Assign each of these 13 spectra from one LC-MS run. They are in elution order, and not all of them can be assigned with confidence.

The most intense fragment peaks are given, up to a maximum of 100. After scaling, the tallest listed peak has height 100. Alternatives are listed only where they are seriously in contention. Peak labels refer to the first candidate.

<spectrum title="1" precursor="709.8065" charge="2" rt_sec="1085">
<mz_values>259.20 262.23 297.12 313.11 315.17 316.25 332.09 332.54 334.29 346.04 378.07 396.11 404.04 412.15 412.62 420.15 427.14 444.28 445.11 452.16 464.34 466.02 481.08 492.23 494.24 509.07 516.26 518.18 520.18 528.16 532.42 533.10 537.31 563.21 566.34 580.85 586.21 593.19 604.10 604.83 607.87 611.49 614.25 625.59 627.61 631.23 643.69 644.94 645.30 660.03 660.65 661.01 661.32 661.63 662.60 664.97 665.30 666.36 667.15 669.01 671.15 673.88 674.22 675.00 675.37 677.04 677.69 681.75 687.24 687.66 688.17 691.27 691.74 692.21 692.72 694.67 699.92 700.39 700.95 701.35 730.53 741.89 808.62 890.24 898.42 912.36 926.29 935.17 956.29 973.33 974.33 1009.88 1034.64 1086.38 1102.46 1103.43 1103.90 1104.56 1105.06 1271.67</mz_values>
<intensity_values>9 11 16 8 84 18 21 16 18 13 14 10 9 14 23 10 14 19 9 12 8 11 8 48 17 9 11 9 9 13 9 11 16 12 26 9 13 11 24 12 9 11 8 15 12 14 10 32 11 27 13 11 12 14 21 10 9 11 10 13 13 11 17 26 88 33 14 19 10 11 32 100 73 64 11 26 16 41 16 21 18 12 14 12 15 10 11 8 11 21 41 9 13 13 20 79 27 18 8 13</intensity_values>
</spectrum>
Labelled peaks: 297.12 y_3-H2O, 315.17 y_3, 427.14 b_4-H2O or y_4-NH3, 444.28 y_4, 445.11 b_4, 688.17 b_7, 700.39 precursor-H2O++, 898.42 y_9-H2O, 956.29 b_10-H2O, 974.33 b_10, 1086.38 b_11-NH3, 1102.46 y_11, 1103.43 b_11
Suggested sequence: DAEEGGESQAEPAK isolated at M+1
Reliability: 99%
Molecular formula: C56H88N16O27; Bond coverage: 5 of 13; Taxon: Prymnesium parvum

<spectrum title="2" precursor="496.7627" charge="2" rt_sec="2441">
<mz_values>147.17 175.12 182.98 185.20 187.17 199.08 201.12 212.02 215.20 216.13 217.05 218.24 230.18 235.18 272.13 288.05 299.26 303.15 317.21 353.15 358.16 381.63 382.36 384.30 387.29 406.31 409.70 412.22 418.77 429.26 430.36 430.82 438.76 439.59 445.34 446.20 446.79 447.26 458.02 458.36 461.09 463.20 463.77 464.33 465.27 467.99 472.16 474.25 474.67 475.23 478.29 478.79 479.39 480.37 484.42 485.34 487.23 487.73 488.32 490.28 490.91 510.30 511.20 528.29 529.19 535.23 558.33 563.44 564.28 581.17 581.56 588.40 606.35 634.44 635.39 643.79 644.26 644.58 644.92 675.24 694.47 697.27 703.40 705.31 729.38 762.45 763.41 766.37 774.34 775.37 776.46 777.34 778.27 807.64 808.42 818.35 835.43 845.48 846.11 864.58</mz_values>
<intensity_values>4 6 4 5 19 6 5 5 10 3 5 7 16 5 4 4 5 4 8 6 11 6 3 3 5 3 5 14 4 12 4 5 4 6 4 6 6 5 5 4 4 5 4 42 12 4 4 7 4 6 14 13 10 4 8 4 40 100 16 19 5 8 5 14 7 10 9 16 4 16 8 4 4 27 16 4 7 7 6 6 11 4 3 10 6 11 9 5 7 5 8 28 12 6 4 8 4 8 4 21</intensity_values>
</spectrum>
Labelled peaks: 147.17 y_1, 212.02 b_2-H2O, 218.24 y_2, 230.18 b_2, 299.26 y_3-H2O, 317.21 y_3, 358.16 b_3, 412.22 b_4-NH3, 429.26 b_4, 430.36 b_4 iso1, 464.33 y_4, 465.27 y_4 iso1, 487.73 precursor-H2O++, 510.30 b_5-H2O, 528.29 b_5, 529.19 b_5 iso1, 563.44 y_5, 564.28 y_5 iso1, 634.44 y_6, 762.45 y_7, 774.34 b_7, 845.48 b_8
Suggested sequence: DNQAVFVAK isolated at M+1
Reliability: 99%
Molecular formula: C44H70N12O14; Bond coverage: 7 of 8; Taxon: Prymnesium parvum

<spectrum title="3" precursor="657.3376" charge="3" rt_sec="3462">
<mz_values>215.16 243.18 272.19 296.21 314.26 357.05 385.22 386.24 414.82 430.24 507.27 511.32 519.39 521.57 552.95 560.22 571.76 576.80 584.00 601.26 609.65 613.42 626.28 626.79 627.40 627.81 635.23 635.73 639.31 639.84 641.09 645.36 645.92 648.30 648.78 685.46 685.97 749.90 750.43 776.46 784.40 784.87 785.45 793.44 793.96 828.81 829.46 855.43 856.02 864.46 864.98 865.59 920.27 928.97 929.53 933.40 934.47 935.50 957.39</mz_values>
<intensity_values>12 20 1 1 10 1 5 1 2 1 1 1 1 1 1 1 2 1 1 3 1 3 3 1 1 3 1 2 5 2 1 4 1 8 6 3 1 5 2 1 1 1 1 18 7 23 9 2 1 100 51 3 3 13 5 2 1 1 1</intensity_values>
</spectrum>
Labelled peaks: 243.18 b_4++, 645.36 y_5, 685.46 a_6, 829.46 y_7
Suggested sequence: FVTHIDDGAIAALTAYYK isolated at M+1
Reliability: 35%
Lower-ranked matches: something unlisted, 65%

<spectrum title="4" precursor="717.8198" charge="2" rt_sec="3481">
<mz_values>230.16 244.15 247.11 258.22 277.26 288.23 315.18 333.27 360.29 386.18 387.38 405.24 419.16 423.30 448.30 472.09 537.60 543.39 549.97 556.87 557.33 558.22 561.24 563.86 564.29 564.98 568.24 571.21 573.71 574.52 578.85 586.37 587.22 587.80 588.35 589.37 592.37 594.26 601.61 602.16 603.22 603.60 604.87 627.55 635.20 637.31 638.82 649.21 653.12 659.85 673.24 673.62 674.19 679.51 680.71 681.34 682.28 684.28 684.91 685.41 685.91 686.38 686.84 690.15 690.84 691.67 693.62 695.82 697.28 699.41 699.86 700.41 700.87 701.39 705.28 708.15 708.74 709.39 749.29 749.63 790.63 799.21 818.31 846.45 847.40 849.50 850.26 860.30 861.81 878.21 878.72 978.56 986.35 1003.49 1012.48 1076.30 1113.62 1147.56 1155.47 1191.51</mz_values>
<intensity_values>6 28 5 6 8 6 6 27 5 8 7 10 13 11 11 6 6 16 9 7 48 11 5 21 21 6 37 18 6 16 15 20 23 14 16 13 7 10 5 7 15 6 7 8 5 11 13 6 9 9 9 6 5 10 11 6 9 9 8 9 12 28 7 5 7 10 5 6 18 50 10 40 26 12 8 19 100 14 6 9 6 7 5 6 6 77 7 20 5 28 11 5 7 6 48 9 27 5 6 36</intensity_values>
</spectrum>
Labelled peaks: 244.15 y_2, 405.24 b_4-H2O, 423.30 b_4, 557.33 y_5, 558.22 y_5 iso1, 568.24 b_5-H2O, 586.37 b_5, 638.82 y_10++, 686.38 y_6, 708.74 precursor-H2O++, 749.29 b_6, 849.50 y_7, 860.30 b_7-H2O, 1012.48 y_8, 1113.62 y_9, 1191.51 b_10
Suggested sequence: SAYTYYEPTDPK
Reliability: 99%
Molecular formula: C66H91N13O23; Bond coverage: 7 of 11; Taxon: Prymnesium parvum

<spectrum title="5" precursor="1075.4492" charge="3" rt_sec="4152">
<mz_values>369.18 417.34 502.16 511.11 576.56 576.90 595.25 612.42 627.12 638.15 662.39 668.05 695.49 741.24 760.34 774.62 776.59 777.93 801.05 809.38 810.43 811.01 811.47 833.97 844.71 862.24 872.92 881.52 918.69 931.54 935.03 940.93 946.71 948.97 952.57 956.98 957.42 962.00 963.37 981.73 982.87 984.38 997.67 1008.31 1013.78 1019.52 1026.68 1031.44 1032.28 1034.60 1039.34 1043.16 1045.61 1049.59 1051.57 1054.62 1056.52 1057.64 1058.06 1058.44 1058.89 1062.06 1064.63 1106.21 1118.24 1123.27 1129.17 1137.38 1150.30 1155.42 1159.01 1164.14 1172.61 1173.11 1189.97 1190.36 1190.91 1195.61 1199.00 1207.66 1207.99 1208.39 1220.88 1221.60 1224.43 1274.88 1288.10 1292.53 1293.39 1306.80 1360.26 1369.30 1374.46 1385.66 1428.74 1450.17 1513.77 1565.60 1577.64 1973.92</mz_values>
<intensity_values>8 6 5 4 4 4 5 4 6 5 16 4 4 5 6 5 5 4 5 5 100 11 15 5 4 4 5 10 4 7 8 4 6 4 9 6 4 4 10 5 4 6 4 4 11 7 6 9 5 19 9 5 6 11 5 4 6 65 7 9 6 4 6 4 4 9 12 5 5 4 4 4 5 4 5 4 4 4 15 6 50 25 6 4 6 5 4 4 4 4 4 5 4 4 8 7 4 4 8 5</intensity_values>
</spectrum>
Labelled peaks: 810.43 y_8, 881.52 y_9, 952.57 y_10, 1039.34 y_11, 1172.61 b_22++, 1199.00 b_23-H2O++, 1207.99 b_23++, 1513.77 y_15
Suggested sequence: SSPPAHADELDADEEFEDDDSAAP(+15.99)GPSSPPR
Reliability: 30%
Lower-ranked matches: something unlisted, 70%

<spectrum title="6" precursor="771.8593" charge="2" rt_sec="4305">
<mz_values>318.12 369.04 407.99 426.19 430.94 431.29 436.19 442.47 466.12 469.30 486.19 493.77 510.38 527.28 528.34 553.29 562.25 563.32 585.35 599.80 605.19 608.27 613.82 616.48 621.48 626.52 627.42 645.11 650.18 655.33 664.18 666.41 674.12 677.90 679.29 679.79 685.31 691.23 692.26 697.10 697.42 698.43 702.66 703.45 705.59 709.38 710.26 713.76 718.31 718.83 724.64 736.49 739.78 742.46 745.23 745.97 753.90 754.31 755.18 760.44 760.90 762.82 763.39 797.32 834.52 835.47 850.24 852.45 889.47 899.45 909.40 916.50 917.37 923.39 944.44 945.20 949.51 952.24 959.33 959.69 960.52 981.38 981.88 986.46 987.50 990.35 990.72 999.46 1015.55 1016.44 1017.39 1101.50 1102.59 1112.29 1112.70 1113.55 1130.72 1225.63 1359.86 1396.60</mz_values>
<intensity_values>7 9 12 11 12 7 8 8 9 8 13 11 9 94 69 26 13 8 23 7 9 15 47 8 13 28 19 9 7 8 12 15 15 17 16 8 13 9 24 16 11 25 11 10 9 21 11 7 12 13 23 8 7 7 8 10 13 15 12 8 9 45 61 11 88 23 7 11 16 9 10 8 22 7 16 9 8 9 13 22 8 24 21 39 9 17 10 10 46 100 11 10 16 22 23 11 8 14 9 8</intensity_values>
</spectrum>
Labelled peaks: 318.12 b_3, 431.29 b_4, 466.12 y_4, 553.29 y_5, 562.25 b_5, 666.41 y_6, 677.90 y_12++, 691.23 b_6-H2O, 709.38 b_6, 710.26 b_6 iso1, 762.82 precursor-H2O++, 834.52 y_8, 835.47 y_8 iso1, 981.38 y_9, 990.35 b_9, 1112.70 y_10, 1113.55 y_10 iso1, 1225.63 y_11, 1396.60 b_13
Suggested sequence: STEIMM(+15.99)PALSSTMK
Reliability: 99%
Molecular formula: C63H111N15O23S3; Bond coverage: 9 of 13; Taxon: Prymnesium parvum

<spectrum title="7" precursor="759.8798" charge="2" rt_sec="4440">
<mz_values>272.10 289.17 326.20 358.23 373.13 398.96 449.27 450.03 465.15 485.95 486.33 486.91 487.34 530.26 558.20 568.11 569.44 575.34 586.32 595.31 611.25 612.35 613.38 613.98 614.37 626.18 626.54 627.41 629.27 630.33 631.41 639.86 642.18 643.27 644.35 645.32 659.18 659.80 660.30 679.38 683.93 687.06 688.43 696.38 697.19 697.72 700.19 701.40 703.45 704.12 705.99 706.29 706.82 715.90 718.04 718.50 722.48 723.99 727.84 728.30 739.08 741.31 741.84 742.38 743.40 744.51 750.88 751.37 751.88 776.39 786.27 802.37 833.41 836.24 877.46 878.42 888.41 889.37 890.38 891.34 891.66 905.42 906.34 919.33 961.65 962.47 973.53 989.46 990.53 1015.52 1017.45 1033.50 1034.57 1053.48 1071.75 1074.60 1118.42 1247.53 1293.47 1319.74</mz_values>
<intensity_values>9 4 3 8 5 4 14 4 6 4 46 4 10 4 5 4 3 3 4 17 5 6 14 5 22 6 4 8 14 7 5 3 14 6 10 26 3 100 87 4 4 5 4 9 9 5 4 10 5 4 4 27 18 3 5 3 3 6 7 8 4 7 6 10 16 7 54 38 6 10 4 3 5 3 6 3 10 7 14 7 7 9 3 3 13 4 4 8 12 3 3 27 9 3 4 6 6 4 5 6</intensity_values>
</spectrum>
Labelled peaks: 272.10 y_2, 486.33 y_4, 530.26 a_5, 614.37 y_5, 629.27 b_6, 630.33 b_6 iso1, 659.80 y_11++, 743.40 y_6, 744.51 y_6 iso1, 750.88 precursor-H2O++, 776.39 b_7, 877.46 a_8, 890.38 y_7, 891.34 y_7 iso1, 905.42 b_8, 906.34 b_8 iso1, 961.65 y_8, 962.47 y_8 iso1, 1015.52 b_9-H2O, 1033.50 b_9, 1034.57 b_9 iso1, 1074.60 y_9, 1247.53 b_11
Suggested sequence: LSPM(+15.99)LAFEQP(+15.99)TPR
Reliability: 75%
Lower-ranked matches: LSP(+15.99)MLAFEQP(+15.99)TPR, 10%
The peaks do not settle the modification site.
Taxon: Prymnesium parvum

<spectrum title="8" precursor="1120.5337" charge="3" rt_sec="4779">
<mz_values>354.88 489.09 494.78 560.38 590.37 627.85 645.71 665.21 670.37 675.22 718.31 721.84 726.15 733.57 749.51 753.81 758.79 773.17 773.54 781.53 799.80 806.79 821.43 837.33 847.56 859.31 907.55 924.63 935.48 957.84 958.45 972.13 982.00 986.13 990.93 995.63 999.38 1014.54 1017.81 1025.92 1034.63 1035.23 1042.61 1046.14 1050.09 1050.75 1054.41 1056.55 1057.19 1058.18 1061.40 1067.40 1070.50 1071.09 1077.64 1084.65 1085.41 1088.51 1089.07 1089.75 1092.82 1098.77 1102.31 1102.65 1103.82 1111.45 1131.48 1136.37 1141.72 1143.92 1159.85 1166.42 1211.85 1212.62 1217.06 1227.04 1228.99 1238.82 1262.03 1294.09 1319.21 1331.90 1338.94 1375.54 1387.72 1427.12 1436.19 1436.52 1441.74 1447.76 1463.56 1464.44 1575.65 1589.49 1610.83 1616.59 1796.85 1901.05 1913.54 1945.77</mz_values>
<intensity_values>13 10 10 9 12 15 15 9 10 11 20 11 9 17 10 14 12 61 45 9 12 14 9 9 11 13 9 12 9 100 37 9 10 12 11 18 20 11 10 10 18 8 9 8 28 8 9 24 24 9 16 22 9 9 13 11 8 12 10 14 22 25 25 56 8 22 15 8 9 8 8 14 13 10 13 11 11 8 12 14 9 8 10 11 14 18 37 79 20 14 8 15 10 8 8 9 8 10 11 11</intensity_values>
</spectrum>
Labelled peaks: 773.17 y_6, 837.33 b_8, 957.84 y_27+++, 990.93 y_17++, 1098.77 y_9, 1211.85 y_22++, 1238.82 b_12, 1387.72 y_26++, 1436.52 y_27++, 1464.44 b_28++
Suggested sequence: TSWNPPPGTTQAAAP(+15.99)APQQSTRPLDPGWEER
Reliability: 15%
Lower-ranked matches: TSWNPPPGTTQAAAPAP(+15.99)QQSTRPLDPGWEER, 15%; something unlisted, 70%
The peaks do not settle the modification site.

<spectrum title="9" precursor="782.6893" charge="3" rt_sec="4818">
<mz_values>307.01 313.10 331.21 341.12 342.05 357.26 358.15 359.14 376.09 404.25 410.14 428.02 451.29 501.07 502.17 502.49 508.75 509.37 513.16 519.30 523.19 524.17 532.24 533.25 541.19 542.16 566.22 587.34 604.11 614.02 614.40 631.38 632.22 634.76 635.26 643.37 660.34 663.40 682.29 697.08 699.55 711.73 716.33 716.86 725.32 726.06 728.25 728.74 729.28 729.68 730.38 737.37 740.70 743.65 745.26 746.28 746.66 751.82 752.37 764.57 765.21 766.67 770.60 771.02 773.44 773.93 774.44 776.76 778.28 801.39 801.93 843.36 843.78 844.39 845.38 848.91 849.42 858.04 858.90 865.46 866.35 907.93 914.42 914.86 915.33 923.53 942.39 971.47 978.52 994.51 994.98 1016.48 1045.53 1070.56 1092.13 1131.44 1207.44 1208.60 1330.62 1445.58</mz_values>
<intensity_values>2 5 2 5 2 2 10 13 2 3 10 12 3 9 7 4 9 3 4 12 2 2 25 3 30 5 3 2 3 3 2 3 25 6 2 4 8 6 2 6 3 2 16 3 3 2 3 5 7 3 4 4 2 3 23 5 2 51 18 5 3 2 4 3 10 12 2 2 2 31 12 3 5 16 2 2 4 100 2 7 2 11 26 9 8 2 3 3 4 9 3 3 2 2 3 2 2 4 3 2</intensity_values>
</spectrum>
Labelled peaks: 341.12 b_3-H2O, 359.14 b_3, 501.07 b_4-H2O, 508.75 y_9++, 519.30 b_4 or b_13-H2O+++, 532.24 y_5, 533.25 y_5 iso1, 632.22 b_5, 660.34 y_6, 716.33 y_12++, 745.26 b_6, 746.28 b_6 iso1, 751.82 y_13++, 773.44 y_7, 801.39 y_14++, 844.39 b_7, 845.38 b_7 iso1, 858.04 y_15++, 907.93 b_15++, 914.42 y_16++, 994.51 y_17++, 1016.48 y_9, 1330.62 b_11, 1445.58 b_12
Suggested sequence: C(+39.99)NTC(+57.02)ILVAYHDDKIQPGAC(+57.02)K
Reliability: 70%
Lower-ranked matches: something unlisted, 30%

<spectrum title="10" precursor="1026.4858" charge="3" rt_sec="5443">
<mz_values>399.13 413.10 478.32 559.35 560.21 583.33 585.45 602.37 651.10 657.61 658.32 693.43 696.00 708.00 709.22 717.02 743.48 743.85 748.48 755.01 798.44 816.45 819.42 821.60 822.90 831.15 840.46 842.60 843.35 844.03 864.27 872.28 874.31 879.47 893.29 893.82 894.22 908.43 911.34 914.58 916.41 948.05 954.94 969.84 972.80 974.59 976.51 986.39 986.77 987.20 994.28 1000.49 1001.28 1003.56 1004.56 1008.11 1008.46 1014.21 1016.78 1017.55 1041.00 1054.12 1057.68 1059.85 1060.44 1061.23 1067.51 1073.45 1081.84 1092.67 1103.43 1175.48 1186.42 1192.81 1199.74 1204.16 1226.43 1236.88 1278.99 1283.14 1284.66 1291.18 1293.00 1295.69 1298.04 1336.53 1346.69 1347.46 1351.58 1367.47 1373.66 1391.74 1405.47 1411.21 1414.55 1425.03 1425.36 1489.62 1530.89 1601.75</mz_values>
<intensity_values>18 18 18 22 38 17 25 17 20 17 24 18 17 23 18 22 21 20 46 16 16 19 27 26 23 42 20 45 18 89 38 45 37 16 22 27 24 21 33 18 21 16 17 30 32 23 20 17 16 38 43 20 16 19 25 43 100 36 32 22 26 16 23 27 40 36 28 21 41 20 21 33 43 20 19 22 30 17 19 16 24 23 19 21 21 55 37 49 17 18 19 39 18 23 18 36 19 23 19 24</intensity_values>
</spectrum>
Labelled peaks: 602.37 y_8++, 708.00 y_11++, 798.44 b_9, 864.27 y_14++, 879.47 b_10-H2O, 969.84 y_16++, 1041.00 y_18++, 1067.51 b_12, 1175.48 y_21++, 1204.16 y_22++, 1283.14 y_24++, 1347.46 y_25++, 1414.55 y_11, 1425.03 y_27++
Suggested sequence: NIGVQGTGAVVAAPDPNTPGGSYYYHWER isolated at M+1
Reliability: 90%
Molecular formula: C138H198N38O43; Bond coverage: 12 of 28; Taxon: Prymnesium parvum

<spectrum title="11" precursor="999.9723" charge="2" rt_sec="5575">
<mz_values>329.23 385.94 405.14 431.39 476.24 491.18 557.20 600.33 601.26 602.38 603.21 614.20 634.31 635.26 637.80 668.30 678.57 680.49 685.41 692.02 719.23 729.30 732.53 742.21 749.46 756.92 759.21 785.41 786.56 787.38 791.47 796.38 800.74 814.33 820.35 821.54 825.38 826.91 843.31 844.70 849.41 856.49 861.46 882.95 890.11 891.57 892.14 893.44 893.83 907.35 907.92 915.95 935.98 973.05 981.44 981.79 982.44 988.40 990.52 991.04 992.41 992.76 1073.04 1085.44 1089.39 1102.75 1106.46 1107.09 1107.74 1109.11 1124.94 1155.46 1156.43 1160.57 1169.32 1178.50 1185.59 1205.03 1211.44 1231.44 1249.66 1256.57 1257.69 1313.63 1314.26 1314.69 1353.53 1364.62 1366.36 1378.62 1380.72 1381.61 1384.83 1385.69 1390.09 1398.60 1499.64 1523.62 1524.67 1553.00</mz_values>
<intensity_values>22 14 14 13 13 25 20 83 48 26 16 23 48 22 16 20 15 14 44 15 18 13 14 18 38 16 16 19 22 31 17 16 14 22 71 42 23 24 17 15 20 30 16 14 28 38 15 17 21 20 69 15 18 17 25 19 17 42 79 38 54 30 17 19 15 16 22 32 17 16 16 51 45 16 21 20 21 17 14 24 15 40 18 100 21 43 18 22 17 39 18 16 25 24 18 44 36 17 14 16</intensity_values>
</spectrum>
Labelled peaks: 329.23 y_3, 476.24 y_4, 614.20 b_5, 634.31 y_6, 635.26 y_6 iso1, 668.30 b_6-NH3, 685.41 b_6, 742.21 b_7, 749.46 y_7, 814.33 y_16++, 820.35 y_8, 821.54 y_8 iso1, 825.38 b_8-H2O, 843.31 b_8, 891.57 y_9, 907.35 y_17++, 988.40 b_9-H2O, 990.52 precursor-H2O++, 992.41 y_10, 1089.39 b_10-H2O, 1155.46 y_11, 1156.43 y_11 iso1, 1160.57 b_11-H2O, 1178.50 b_11, 1249.66 b_12, 1256.57 y_12, 1257.69 y_12 iso1, 1313.63 y_13, 1364.62 b_13, 1384.83 y_14, 1385.69 y_14 iso1, 1499.64 y_15
Suggested sequence: LAWQDAGTYTAADGTFGPR isolated at M+1
Reliability: 99%
Molecular formula: C89H128N24O29; Bond coverage: 14 of 18

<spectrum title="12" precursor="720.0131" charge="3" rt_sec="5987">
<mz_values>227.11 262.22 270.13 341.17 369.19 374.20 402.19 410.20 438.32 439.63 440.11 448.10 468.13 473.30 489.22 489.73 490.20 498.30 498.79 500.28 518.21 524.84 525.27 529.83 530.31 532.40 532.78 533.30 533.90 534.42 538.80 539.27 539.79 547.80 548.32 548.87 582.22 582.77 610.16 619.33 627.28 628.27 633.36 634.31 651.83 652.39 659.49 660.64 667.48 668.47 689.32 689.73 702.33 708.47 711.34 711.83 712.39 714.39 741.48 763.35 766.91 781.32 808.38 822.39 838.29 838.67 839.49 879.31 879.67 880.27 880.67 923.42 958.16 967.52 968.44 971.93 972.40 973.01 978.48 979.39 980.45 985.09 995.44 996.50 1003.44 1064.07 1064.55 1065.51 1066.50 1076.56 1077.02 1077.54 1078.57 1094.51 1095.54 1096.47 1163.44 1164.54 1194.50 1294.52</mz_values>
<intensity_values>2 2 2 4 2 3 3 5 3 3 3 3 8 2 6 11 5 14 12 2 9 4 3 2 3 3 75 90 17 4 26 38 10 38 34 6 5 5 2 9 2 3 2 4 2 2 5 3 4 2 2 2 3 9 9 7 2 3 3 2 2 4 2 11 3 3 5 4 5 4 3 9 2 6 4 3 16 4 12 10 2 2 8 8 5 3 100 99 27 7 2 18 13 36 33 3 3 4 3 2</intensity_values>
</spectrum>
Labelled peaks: 410.20 b_4-H2O, 448.10 y_3, 489.73 b_10-NH3++ or b_10-H2O++, 498.30 b_10++, 532.78 y_8++, 538.80 b_11-H2O++, 547.80 b_11++, 627.28 b_6, 634.31 y_4, 838.29 y_6, 923.42 y_16++, 967.52 y_7, 968.44 y_7 iso1, 972.40 y_17++, 978.48 b_10-NH3, 995.44 b_10, 1064.55 y_8, 1077.54 b_11-NH3, 1078.57 b_11-NH3 iso1, 1094.51 b_11, 1163.44 y_9
Suggested sequence: QSPDKAPGDVVPEGFWW(+15.99)AR
Reliability: 55%
Lower-ranked matches: QSPDKAPGDVVPEGFW(+15.99)WAR, 15%; something unlisted, 30%
The peaks do not settle the modification site.

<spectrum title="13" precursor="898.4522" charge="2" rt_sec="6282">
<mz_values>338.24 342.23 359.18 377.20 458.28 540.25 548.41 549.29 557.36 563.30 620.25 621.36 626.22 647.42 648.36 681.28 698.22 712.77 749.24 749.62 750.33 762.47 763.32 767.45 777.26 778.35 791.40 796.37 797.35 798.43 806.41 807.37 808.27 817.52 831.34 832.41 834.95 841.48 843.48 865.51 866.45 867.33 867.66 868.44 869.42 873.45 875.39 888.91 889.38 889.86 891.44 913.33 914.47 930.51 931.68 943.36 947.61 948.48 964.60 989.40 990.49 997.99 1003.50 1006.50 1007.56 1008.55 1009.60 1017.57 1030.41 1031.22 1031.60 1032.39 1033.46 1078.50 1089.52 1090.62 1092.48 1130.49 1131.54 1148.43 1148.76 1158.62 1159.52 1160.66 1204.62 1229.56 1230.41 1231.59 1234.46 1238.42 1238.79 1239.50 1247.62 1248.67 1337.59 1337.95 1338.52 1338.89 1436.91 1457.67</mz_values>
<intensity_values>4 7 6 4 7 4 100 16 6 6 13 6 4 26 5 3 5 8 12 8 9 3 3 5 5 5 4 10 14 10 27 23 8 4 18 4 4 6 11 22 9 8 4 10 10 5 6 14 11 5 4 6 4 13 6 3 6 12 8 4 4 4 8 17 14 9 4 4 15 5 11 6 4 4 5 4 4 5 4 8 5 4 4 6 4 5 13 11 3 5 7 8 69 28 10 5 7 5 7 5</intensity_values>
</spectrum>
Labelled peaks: 338.24 y_2, 342.23 b_3-NH3, 359.18 b_3, 458.28 b_4, 540.25 b_5-NH3, 548.41 y_4, 549.29 y_4 iso1, 557.36 b_5, 647.42 y_5, 648.36 y_5 iso1, 831.34 b_7, 832.41 b_7 iso1, 865.51 y_7, 866.45 y_7 iso1, 888.91 precursor-H2O++, 930.51 b_8, 931.68 b_8 iso1, 947.61 y_8-NH3, 964.60 y_8, 1017.57 b_9, 1130.49 b_10-H2O, 1229.56 b_11-H2O, 1247.62 b_11, 1248.67 b_11 iso1, 1337.59 y_11, 1457.67 b_13
Suggested sequence: NPFVVC(+57.02)NVSMVPIYR isolated at M+1
Reliability: 99%
Molecular formula: C81H127N21O21S2; Bond coverage: 9 of 14; Taxon: Prymnesium parvum

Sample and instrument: Organism(s): Prymnesium parvum. Lyophilized cells lysed in urea/SDS buffer, sonicated, reduced (DTT), alkylated (IAA), trypsin digested; nanoLC C18 (150 mm) 183-min gradient, Orbitrap Fusion positive mode, data-dependent HCD with ion-trap MS2. Sample conditions: strain: 12B1; material: lyophilized cell pellet; extract: tryptic peptides (urea/SDS lysate). Proteins were cut into peptides with trypsin. Acquisition: CID on Orbitrap Fusion. Fragment m/z values are accurate only to about 0.5.